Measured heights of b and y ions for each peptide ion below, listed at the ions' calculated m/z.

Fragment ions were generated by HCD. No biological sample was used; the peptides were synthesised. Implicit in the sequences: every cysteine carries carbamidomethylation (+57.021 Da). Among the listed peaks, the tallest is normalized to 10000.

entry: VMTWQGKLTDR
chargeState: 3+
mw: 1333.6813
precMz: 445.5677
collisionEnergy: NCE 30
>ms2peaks
(175.119,4031) [y1+];
(231.116,1377) [b2+];
(290.146,233) [y2+];
(345.201,226) [y6++];
(391.194,1532) [y3+];
(409.230,2003) [y7++];
(502.270,4446) [y8++];
(504.278,3435) [y4+];
(523.279,149) [b9++];
(552.793,9692) [y9++];
(618.314,5132) [y10++];
(632.373,1130) [y5+];
(689.394,10000) [y6+];
(817.453,8584) [y7+];
(1003.532,1635) [y8+];
(1104.580,203) [y9+]

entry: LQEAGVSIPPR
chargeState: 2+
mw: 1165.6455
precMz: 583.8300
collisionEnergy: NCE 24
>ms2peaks
(175.119,865) [y1+];
(242.150,3767) [b2+];
(272.172,580) [y2+];
(369.224,10000) [y3+];
(371.193,1192) [b3+];
(442.230,829) [b4+];
(463.259,628) [y9++];
(482.309,683) [y4+];
(527.288,1302) [y10++];
(569.341,7920) [y5+];
(598.320,503) [b6+];
(668.409,1542) [y6+];
(725.430,5806) [y7+];
(796.468,5601) [y8+];
(925.510,9688) [y9+]

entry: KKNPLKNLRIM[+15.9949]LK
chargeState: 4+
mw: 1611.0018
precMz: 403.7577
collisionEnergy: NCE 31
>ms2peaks
(129.102,10000) [b2++];
(147.113,2325) [y1+];
(186.124,152) [b3++];
(234.650,75) [b4++];
(257.197,195) [b2+];
(260.197,697) [y2+];
(291.192,233) [b5++];
(338.712,151) [y5++];
(344.551,157) [y8+++];
(364.905,112) [b9+++];
(371.240,506) [b3+];
(382.246,302) [y9+++];
(395.254,2014) [y6++];
(402.600,118) [b10+++];
(407.232,252) [y3+];
(412.261,118) [b7++];
(414.597,1783) [y10+++];
(451.611,641) [b11+++];
(452.276,3787) [y7++];
(452.611,386) [y11+++];
(468.293,1210) [b4+];
(489.306,410) [b12+++];
(495.310,3638) [y12+++];
(516.323,8052) [y8++];
(520.316,348) [y4+];
(572.865,1072) [y9++];
(581.377,512) [b5+];
(621.392,3108) [y10++];
(676.417,179) [y5+];
(676.913,205) [b11++];
(678.413,977) [y11++];
(709.472,109) [b6+];
(789.502,280) [y6+];
(903.544,735) [y7+];
(1031.639,191) [y8+]

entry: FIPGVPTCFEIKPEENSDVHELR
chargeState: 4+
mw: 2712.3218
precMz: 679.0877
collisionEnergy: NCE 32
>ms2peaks
(175.119,3601) [y1+];
(261.160,3018) [b2+];
(277.656,3713) [y4++];
(288.203,1298) [y2+];
(327.190,2998) [y5++];
(417.246,2467) [y3+];
(554.305,4895) [y4+];
(653.373,2817) [y5+];
(662.810,7993) [y11++];
(667.983,1628) [y16+++];
(701.665,905) [y17+++];
(726.857,4133) [y12++];
(734.016,10000) [y18+++];
(768.400,1471) [y6+];
(783.400,1262) [y13++];
(818.397,1202) [y21+++];
(847.921,1072) [y14++];
(855.432,2136) [y7+];
(921.455,2197) [y15++];
(969.475,1711) [y8+];
(973.472,1123) [b17++];
(1001.470,3879) [y16++];
(1051.994,1918) [y17++];
(1098.517,1761) [y9+];
(1100.521,4744) [y18++];
(1324.613,6870) [y11+];
(1452.708,1290) [y12+]

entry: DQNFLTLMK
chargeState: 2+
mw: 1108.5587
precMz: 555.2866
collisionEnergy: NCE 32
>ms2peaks
(147.113,7998) [y1+];
(244.093,10000) [b2+];
(278.153,4568) [y2+];
(358.136,1957) [b3+];
(391.237,3408) [y3+];
(492.285,5083) [y4+];
(605.369,3462) [y5+];
(752.438,3340) [y6+];
(866.480,3020) [y7+]

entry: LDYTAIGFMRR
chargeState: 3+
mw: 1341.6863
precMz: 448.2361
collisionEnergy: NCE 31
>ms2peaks
(175.119,829) [y1+];
(229.118,1245) [b2+];
(231.634,13) [y3++];
(305.168,39) [y4++];
(331.220,53) [y2+];
(333.679,272) [y5++];
(390.221,625) [y6++];
(392.182,51) [b3+];
(425.739,1770) [y7++];
(462.261,88) [y3+];
(476.263,3489) [y8++];
(493.229,43) [b4+];
(557.795,10000) [y9++];
(564.266,32) [b5+];
(584.795,54) [b10++];
(609.329,89) [y4+];
(615.308,7739) [y10++];
(666.350,522) [y5+];
(779.435,156) [y6+];
(850.472,151) [y7+];
(951.519,64) [y8+]

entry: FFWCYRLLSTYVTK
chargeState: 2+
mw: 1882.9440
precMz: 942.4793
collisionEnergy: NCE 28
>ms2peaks
(147.113,3193) [y1+];
(248.160,10000) [y2+];
(295.144,1122) [b2+];
(347.229,3103) [y3+];
(481.223,1124) [b3+];
(510.292,1241) [y4+];
(611.340,735) [y5+];
(698.372,2183) [y6+];
(795.411,2429) [y12++];
(811.456,726) [y7+];
(869.427,1743) [b13++];
(1186.587,2484) [b8+];
(1243.704,1030) [y10+];
(1273.619,1138) [b9+];
(1374.666,2220) [b10+];
(1537.730,2903) [b11+];
(1636.798,4692) [b12+];
(1737.846,1284) [b13+]